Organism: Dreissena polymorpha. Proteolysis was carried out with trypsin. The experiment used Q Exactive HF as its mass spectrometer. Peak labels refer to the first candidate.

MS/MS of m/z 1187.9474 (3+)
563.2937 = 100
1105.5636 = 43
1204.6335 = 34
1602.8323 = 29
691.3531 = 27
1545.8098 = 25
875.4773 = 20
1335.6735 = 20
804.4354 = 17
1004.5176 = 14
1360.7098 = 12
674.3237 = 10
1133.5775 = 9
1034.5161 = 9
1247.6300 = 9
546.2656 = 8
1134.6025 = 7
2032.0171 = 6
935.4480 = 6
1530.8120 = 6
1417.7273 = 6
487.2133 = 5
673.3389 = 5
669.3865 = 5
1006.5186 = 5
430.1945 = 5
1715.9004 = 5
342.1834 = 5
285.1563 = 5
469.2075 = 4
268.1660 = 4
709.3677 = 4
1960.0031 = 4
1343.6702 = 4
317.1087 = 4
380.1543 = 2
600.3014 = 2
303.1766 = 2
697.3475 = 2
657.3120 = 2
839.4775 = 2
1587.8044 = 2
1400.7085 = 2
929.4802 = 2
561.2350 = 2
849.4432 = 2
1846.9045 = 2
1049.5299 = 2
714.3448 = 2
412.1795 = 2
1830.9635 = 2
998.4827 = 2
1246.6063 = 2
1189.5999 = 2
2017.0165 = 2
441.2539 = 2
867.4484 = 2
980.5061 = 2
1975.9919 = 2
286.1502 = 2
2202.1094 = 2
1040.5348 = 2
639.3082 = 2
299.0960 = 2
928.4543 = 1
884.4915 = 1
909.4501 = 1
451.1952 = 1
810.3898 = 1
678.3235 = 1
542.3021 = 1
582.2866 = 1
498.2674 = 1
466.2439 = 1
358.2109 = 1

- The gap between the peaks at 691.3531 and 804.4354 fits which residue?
  A gap of 113.0823 fits leucine or isoleucine (L/I), residue mass 113.0841.

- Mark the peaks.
  303.1766 (y2), 466.2439 (y3), 563.2937 (y4), 691.3531 (y5), 804.4354 (y6), 875.4773 (y7), 1004.5176 (y8), 1105.5636 (y9), 1204.6335 (y10), 1335.6735 (y11), 1545.8098 (y13), 1602.8323 (y14), 1715.9004 (y15), 2032.0171 (y19), 2202.1094 (y21), 935.4480 (b9), 1034.5161 (b10), 1133.5775 (b11), 1247.6300 (b12), 1360.7098 (b13), 1417.7273 (b14), 709.3677 (b14++), 1530.8120 (b15), 1846.9045 (b19), 1960.0031 (b20), 980.5061 (b20++), 2017.0165 (b21), 286.1502 (y2-NH3), 546.2656 (y4-NH3), 561.2350 (b6-H2O), 1400.7085 (b14-NH3), 1006.5186 (a10), 268.1660 (int LGP), 285.1563 (int NIG), 317.1087 (int GGSD), 342.1834 (int PLM), 441.2539 (int PLMV), 542.3021 (int PLMVT)

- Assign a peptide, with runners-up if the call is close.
  GFSGETIKDVVNIGIGGSDLGPLMVTEALQPYQR
Assignment confidence: confident
Other possibilities: none found

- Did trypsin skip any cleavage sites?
  The sequence shows 1: after K8.

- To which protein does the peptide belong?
  Glucose-6-phosphate isomerase (DPMN_173383, A0A9D4E2K9), residues 148 to 181.

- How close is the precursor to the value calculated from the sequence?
  The calculated value is m/z 1187.9468, and the resulting error is +0.5 ppm.

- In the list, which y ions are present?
  y2, y3, y4, y5, y6, y7, y8, y9, y10, y11, y13, y14, y15, y19 and y21.